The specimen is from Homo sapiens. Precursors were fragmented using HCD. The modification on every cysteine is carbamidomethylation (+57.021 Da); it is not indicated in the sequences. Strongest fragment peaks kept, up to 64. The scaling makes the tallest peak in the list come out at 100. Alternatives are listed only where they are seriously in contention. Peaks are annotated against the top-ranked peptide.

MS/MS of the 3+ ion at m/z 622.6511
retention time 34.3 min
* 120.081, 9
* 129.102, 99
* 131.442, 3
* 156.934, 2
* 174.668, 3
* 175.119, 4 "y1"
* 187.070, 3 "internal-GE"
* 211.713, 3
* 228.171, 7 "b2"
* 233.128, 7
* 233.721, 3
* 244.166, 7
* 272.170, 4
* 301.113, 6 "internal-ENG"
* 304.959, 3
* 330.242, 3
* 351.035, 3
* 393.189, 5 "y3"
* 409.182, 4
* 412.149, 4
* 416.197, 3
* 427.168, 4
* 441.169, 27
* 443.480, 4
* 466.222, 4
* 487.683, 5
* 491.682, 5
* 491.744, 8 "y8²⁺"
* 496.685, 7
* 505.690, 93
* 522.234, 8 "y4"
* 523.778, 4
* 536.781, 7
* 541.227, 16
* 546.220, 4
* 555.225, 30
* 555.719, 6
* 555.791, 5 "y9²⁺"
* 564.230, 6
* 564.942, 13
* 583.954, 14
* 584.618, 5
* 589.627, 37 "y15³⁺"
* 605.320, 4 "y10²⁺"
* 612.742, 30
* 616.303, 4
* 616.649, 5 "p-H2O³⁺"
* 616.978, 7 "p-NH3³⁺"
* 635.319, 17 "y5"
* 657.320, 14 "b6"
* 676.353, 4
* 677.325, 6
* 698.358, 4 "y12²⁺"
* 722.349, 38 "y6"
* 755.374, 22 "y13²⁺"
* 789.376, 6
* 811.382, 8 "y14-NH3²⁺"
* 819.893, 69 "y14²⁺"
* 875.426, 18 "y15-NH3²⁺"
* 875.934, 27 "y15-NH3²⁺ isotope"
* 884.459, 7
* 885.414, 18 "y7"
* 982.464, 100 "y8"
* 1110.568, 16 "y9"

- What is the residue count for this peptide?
  The peptide is 16 residues long.

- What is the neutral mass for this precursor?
  1864.931 Da, i.e. (m/z − 1.00728) × 3.

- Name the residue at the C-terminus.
  Arginine, R.

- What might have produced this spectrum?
  - VKENGEVKPYSIEMSR | 0.99